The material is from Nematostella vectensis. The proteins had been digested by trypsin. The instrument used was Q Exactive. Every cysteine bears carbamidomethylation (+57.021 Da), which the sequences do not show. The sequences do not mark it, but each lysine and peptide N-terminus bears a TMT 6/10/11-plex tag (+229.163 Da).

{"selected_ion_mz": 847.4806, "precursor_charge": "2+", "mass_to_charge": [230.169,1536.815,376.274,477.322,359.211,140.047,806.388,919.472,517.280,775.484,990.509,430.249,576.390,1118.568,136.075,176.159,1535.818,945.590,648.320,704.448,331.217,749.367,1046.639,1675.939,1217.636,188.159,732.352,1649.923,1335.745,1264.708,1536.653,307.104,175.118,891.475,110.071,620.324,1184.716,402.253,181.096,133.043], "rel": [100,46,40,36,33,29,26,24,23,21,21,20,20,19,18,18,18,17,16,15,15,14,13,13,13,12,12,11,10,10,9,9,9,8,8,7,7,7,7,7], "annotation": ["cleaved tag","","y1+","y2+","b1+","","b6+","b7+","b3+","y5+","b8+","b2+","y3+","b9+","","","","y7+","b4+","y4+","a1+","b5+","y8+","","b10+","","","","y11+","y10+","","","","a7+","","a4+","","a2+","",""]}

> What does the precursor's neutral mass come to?
1692.947 Da [(m/z − 1.00728) × 2].

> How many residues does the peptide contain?
Peptide length = 12 residues.

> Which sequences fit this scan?
EASMTGLAQVTK - very high, 99%

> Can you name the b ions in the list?
b1, b2, b3, b4, b5, b6, b7, b8, b9 and b10.